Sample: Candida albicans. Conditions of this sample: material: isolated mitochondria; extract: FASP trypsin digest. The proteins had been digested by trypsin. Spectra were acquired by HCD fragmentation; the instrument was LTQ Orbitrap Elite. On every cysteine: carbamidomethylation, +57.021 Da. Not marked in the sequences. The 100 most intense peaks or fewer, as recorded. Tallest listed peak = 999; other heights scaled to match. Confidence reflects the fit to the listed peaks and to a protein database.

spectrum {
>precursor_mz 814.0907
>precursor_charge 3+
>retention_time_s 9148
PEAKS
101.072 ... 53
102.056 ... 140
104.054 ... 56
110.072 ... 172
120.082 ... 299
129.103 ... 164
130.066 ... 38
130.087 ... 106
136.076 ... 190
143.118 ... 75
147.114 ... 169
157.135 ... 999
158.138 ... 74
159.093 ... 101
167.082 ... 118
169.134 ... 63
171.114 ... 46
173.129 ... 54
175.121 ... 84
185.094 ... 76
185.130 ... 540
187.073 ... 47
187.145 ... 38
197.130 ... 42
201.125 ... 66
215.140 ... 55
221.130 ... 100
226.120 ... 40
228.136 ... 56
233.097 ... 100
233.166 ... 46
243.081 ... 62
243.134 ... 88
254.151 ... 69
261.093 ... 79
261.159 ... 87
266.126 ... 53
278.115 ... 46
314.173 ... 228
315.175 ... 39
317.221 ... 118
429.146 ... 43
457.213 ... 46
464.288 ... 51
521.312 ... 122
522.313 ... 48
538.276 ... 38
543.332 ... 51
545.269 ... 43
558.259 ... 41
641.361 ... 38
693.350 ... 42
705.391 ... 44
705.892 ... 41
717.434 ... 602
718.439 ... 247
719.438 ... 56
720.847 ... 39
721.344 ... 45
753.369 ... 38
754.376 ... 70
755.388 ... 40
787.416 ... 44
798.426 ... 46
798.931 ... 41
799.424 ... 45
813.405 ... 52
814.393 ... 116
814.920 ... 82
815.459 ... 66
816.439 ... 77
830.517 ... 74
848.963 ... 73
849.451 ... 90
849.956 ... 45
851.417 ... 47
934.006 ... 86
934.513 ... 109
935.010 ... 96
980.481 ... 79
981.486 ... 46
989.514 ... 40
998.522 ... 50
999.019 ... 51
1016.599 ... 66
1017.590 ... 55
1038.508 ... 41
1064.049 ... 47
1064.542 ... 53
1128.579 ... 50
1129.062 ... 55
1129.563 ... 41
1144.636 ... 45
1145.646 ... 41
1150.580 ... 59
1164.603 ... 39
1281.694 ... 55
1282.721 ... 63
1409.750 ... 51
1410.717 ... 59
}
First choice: AIEMEGLTWGAHQWIPVGFGIK (0.99)
Molecular formula: C115H170N28O29S
Monoisotopic mass: 2439.2409 Da
Precursor error: +3.8 ppm
Intensity explained: 70%
Bonds covered: 15 of 21
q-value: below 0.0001
Protein match: Translation elongation factor 1 subunit beta (EFB1, A0A1D8PM35)
Residues: 152-173
Peak annotations: 157.14 -> a2, 717.43 -> y7, 185.13 -> b2, 120.08 -> imm. F, 718.44 -> y7 isotope, 314.17 -> b3, 110.07 -> imm. H, 147.11 -> y1, 129.10 -> y1-H2O, 102.06 -> imm. E, 521.31 -> y5, 317.22 -> y3, 934.51 -> y17++ isotope, 130.09 -> y1-NH3, 159.09 -> imm. W, 233.10 -> int(EM-CO), 935.01 -> y17++ 2nd isotope, 243.13 -> int(IE), 261.16 -> y5++, 934.01 -> y17++, 980.48 -> b18-NH3++, 261.09 -> int(EM), 143.12 -> int(GL-CO), 158.14 -> a2 isotope, 830.52 -> y8, 848.96 -> y15++, 254.15 -> int(PVG), 1016.60 -> y9, 169.13 -> int(PV-CO), 243.08 -> int(EM-H2O), 719.44 -> y7 2nd isotope, 104.05 -> imm. M, 215.14 -> int(LT), 101.07 -> imm. Q, 266.13 -> int(HQ), 1064.54 -> y19++ isotope, 999.02 -> y18++ isotope, 464.29 -> y4, 998.52 -> y18++, 1128.58 -> y20++, 522.31 -> y5 isotope, 187.07 -> int(EG), 1064.05 -> y19++, 171.11 -> int(GL), 798.43 -> y14++, 705.39 -> y13++, 197.13 -> int(PV), 798.93 -> y14++ isotope, 705.89 -> y13++ isotope, 989.51 -> y18-H2O++, 315.18 -> b3 isotope, 641.36 -> y11++, 187.15 -> int(LT-CO)